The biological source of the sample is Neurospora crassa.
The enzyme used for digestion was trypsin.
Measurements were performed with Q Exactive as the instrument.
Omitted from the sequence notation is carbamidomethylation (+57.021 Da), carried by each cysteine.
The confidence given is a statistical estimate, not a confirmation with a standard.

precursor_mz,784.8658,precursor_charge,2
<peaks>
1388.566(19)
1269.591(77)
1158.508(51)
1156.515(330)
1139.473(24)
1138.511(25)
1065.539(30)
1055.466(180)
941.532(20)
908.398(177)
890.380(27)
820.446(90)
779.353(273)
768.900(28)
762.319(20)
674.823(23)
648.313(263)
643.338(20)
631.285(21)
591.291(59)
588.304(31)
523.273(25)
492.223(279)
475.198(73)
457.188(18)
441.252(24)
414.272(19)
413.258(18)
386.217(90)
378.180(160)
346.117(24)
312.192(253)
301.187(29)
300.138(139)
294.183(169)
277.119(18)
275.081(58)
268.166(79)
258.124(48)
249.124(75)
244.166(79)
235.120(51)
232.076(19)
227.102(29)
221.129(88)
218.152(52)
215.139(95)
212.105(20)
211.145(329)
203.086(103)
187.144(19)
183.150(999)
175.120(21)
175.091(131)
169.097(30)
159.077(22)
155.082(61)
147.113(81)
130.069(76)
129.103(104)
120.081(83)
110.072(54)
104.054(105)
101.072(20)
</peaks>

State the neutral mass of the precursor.
Neutral mass: 1567.717 Da; formula: (m/z − 1.00728) × 2.

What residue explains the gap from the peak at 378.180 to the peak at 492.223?
They sit 114.043 apart, and that matches asparagine (N) (residue mass 114.043).

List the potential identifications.
#1 MAPITFEMGVNCAK	99%

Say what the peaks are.
147.113 y1
218.152 y2
378.180 y3
492.223 y4
591.291 y5
648.313 y6
779.353 y7
908.398 y8
1055.466 y9
1156.515 y10
1269.591 y11
203.086 b2
300.138 b3
129.103 y1-18
475.198 y4-17
631.285 y6-17
762.319 y7-17
890.380 y8-18
1138.511 y10-18
1139.473 y10-17
674.823 y12-18^2
175.091 a2
169.097 internal-AP
183.150 internal-PI-28
187.144 internal-IT-28
211.145 internal-PI
215.139 internal-IT
221.129 internal-TF-28
232.076 internal-CA
249.124 internal-TF
275.081 internal-NC
277.119 internal-FE
294.183 internal-PIT-18
312.192 internal-PIT
346.117 internal-NCA
588.304 internal-PITFE
104.054 imm. M
120.081 imm. F

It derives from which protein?
Small GTPase RAC (rac-1, Q7RW05), residues 140 to 153.